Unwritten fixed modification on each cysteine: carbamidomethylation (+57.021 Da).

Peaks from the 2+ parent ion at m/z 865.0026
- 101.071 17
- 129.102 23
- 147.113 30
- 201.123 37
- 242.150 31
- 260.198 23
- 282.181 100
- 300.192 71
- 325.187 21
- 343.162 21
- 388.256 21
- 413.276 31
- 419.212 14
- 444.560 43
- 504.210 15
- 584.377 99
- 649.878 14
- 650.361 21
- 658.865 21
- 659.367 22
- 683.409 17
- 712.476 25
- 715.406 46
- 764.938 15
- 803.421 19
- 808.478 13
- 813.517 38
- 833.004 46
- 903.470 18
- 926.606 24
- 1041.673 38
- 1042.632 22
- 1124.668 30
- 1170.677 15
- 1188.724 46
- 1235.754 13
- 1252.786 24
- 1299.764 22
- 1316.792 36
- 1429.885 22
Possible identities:
1. LSVLQM(ox)DITKPVQIK - very high
Mods: oxidation on M6; Formula: C77H137N19O23S; Precursor error: +3.0 ppm; Backbone bonds with an ion: 10 of 14; Protein: 17-beta-hydroxysteroid dehydrogenase type 2 (HSD17B2, P37059); Protein's organism: Homo sapiens; Neutral mass: 1727.991 Da; Order not shown by the fragments: L1-S2, Q5-D7, P11-V12
Explained peaks:
- 101.071 17 Imm-Q
- 129.102 23 y1-H2O
- 147.113 30 y1
- 201.123 37 b2
- 242.150 31 internal LQ
- 260.198 23 y2
- 282.181 100 b3-H2O
- 300.192 71 b3
- 325.187 21 internal PVQ
- 343.162 21 n/a
- 388.256 21 y3
- 413.276 31 b4
- 419.212 14 n/a
- 444.560 43 n/a
- 504.210 15 internal LQM(ox)D
- 584.377 99 y5
- 649.878 14 n/a
- 650.361 21 y11-NH3++
- 658.865 21 y11++
- 659.367 22 y11++ M+1
- 683.409 17 y12-CH4SO++
- 712.476 25 y6
- 715.406 46 y12++
- 764.938 15 y13++
- 803.421 19 n/a
- 808.478 13 n/a
- 813.517 38 y7
- 833.004 46 precursor-CH4SO++
- 903.470 18 n/a
- 926.606 24 y8
- 1041.673 38 n/a
- 1042.632 22 n/a
- 1124.668 30 y10-CH4SO
- 1170.677 15 n/a
- 1188.724 46 n/a
- 1235.754 13 n/a
- 1252.786 24 n/a
- 1299.764 22 n/a
- 1316.792 36 n/a
- 1429.885 22 n/a

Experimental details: Derived from Homo sapiens. The digestion used trypsin. Ion dissociation was performed by HCD.